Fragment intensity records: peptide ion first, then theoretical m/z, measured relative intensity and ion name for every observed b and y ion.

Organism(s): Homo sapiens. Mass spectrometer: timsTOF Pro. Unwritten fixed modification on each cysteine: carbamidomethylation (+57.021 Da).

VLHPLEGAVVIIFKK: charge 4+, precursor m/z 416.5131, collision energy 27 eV
275.208 (Intensität 0.25) (y2)
350.219 (Intensität 1.00) (b3)
422.276 (Intensität 0.47) (y3)
447.271 (Intensität 0.44) (b4)
648.444 (Intensität 0.44) (y5)
746.420 (Intensität 0.75) (b7)
817.457 (Intensität 0.62) (b8)

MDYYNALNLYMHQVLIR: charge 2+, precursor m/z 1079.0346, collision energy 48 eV
288.203 (Intensität 0.89) (y2)
401.287 (Intensität 0.76) (y3)
410.138 (Intensität 0.98) (b3)
573.201 (Intensität 0.56) (b4)
628.414 (Intensität 0.30) (y5)
687.244 (Intensität 0.30) (b5)
758.281 (Intensität 0.47) (b6)
765.473 (Intensität 1.00) (y6)
871.365 (Intensität 0.54) (b7)
896.513 (Intensität 0.66) (y7)
1059.577 (Intensität 0.47) (y8)
1098.492 (Intensität 0.12) (b9)
1286.704 (Intensität 0.38) (y10)

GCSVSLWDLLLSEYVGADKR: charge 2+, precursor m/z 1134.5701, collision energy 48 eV
303.214 (Intensität 0.87) (y2)
305.091 (Intensität 0.90) (b3)
404.160 (Intensität 0.18) (b4)
418.241 (Intensität 1.00) (y3)
491.192 (Intensität 0.40) (b5)
546.299 (Intensität 0.39) (y5)
604.276 (Intensität 0.50) (b6)
645.368 (Intensität 0.77) (y6)
790.355 (Intensität 0.16) (b7)
808.431 (Intensität 0.16) (y7)
905.382 (Intensität 0.65) (b8)
1018.466 (Intensität 0.16) (b9)
1024.506 (Intensität 0.69) (y9)
1131.550 (Intensität 0.18) (b10)
1137.590 (Intensität 0.58) (y10)
1250.674 (Intensität 0.18) (y11)
1363.758 (Intensität 0.16) (y12)
1478.785 (Intensität 0.16) (y13)

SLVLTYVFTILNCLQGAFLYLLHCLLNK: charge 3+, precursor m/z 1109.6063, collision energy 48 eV
261.156 (Intensität 0.56) (y2)
300.192 (Intensität 0.48) (b3)
413.276 (Intensität 1.00) (b4)
514.324 (Intensität 0.29) (b5)
677.387 (Intensität 0.57) (b6)
781.432 (Intensität 0.33) (y13^2)
784.413 (Intensität 0.60) (y6)
897.497 (Intensität 0.36) (y7)
923.524 (Intensität 0.13) (b8)
1010.582 (Intensität 0.55) (y8)
1039.040 (Intensität 0.48) (y17^2)
1095.582 (Intensität 0.13) (y18^2)
1152.124 (Intensität 0.56) (y19^2)
1276.182 (Intensität 0.72) (y21^2)
1457.771 (Intensität 0.13) (y24^2)

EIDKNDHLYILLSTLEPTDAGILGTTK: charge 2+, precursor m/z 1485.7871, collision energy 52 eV
406.230 (Intensität 0.20) (y4)
689.419 (Intensität 0.24) (y7)
715.326 (Intensität 0.26) (b6)
760.456 (Intensität 0.20) (y8)
965.469 (Intensität 0.24) (b8)
1073.584 (Intensität 1.00) (y11)
1241.616 (Intensität 0.24) (b10)
1315.710 (Intensität 0.52) (y13)
1554.816 (Intensität 0.52) (b13)
1616.874 (Intensität 0.22) (y16)

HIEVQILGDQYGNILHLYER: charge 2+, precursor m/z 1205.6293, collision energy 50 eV
251.150 (Intensität 1.00) (b2)
380.193 (Intensität 0.60) (b3)
467.225 (Intensität 0.38) (y3)
479.261 (Intensität 0.40) (b4)
580.309 (Intensität 0.25) (y4)
607.320 (Intensität 0.18) (b5)
717.368 (Intensität 0.45) (y5)
720.404 (Intensität 0.20) (b6)
830.452 (Intensität 0.96) (y6)
833.488 (Intensität 0.24) (b7)
1005.536 (Intensität 0.36) (b9)
1057.579 (Intensität 0.53) (y8)
1405.722 (Intensität 0.36) (y11)

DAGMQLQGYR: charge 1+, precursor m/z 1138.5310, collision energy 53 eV
244.093 (Intensität 0.95) (b3)
395.204 (Intensität 1.00) (y3)
503.192 (Intensität 0.52) (b5)
523.262 (Intensität 0.38) (y4)
616.276 (Intensität 0.62) (b6)
636.346 (Intensität 0.16) (y5)
744.334 (Intensität 0.16) (b7)
764.405 (Intensität 0.17) (y6)
801.356 (Intensität 0.38) (b8)
952.467 (Intensität 0.33) (y8)
1023.504 (Intensität 0.53) (y9)

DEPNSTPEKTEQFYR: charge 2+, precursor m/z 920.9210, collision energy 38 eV
338.182 (Intensität 0.43) (y2)
456.173 (Intensität 0.17) (b4)
485.251 (Intensität 0.48) (y3)
543.205 (Intensität 0.38) (b5)
613.309 (Intensität 0.94) (y4)
644.252 (Intensität 0.91) (b6)
742.352 (Intensität 0.45) (y5)
843.400 (Intensität 1.00) (y6)
971.495 (Intensität 0.40) (y7)
1099.490 (Intensität 0.37) (b10)
1100.537 (Intensität 0.72) (y8)
1197.590 (Intensität 0.17) (y9)
1385.670 (Intensität 0.32) (y11)
1499.713 (Intensität 0.32) (y12)
1666.723 (Intensität 0.18) (b14)

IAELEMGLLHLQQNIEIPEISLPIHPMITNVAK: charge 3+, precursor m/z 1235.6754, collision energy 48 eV
314.171 (Intensität 0.97) (b3)
427.255 (Intensität 0.16) (b4)
505.776 (Intensität 0.38) (y9^2)
532.309 (Intensität 0.69) (y5)
610.839 (Intensität 0.67) (b11^2)
610.845 (Intensität 0.70) (y11^2)
645.393 (Intensität 0.98) (y6)
667.387 (Intensität 0.17) (y12^2)
687.338 (Intensität 0.52) (b6)
710.903 (Intensität 0.39) (y13^2)
767.445 (Intensität 0.75) (y14^2)
795.919 (Intensität 0.81) (b14^2)
852.461 (Intensität 0.80) (b15^2)
857.444 (Intensität 0.38) (b8)
873.486 (Intensität 0.80) (y8)
880.492 (Intensität 0.62) (y16^2)
916.982 (Intensität 0.36) (b16^2)
970.528 (Intensität 0.50) (b9)
973.524 (Intensität 1.00) (b17^2)
1010.545 (Intensität 0.53) (y9)
1086.572 (Intensität 0.95) (b19^2)
1107.587 (Intensität 0.89) (b10)
1143.114 (Intensität 0.89) (b20^2)
1220.671 (Intensität 0.44) (b11)
1220.682 (Intensität 0.98) (y11)
1424.791 (Intensität 0.16) (y25^2)

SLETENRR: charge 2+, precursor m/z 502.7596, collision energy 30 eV
445.263 (Intensität 1.00) (y3)
560.256 (Intensität 0.34) (b5)
574.306 (Intensität 0.82) (y4)
675.353 (Intensität 0.40) (y5)
804.396 (Intensität 0.60) (y6)
917.480 (Intensität 0.15) (y7)

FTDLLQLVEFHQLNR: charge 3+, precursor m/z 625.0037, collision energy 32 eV
249.123 (Intensität 0.54) (b2)
289.162 (Intensität 0.28) (y2)
334.185 (Intensität 0.29) (y5^2)
364.150 (Intensität 0.47) (b3)
402.246 (Intensität 0.24) (y3)
407.720 (Intensität 0.35) (y6^2)
472.241 (Intensität 0.29) (y7^2)
477.234 (Intensität 0.24) (b4)
521.775 (Intensität 0.71) (y8^2)
530.305 (Intensität 0.53) (y4)
578.317 (Intensität 0.53) (y9^2)
590.318 (Intensität 0.29) (b5)
642.346 (Intensität 0.76) (y10^2)
667.363 (Intensität 1.00) (y5)
698.888 (Intensität 0.59) (y11^2)
736.383 (Intensität 0.26) (b12^2)
755.430 (Intensität 0.13) (y12^2)
812.944 (Intensität 0.44) (y13^2)
814.432 (Intensität 0.58) (y6)
863.468 (Intensität 0.27) (y14^2)
943.474 (Intensität 0.29) (y7)
1042.543 (Intensität 0.29) (y8)
1155.627 (Intensität 0.29) (y9)
1283.686 (Intensität 0.06) (y10)

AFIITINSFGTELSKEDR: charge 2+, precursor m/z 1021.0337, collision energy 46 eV
219.113 (Intensität 0.38) (b2)
290.146 (Intensität 0.38) (y2)
332.197 (Intensität 0.99) (b3)
419.188 (Intensität 0.48) (y3)
445.281 (Intensität 0.08) (b4)
546.329 (Intensität 1.00) (b5)
547.283 (Intensität 0.55) (y4)
634.315 (Intensität 0.33) (y5)
659.413 (Intensität 0.19) (b6)
747.400 (Intensität 0.43) (y6)
773.456 (Intensität 0.15) (b7)
860.488 (Intensität 0.22) (b8)
876.442 (Intensität 0.18) (y7)
977.490 (Intensität 0.52) (y8)
1034.511 (Intensität 0.23) (y9)
1064.578 (Intensität 0.38) (b10)
1181.580 (Intensität 0.19) (y10)
1268.612 (Intensität 0.35) (y11)
1382.655 (Intensität 0.52) (y12)
1495.739 (Intensität 0.22) (y13)
1596.786 (Intensität 0.08) (y14)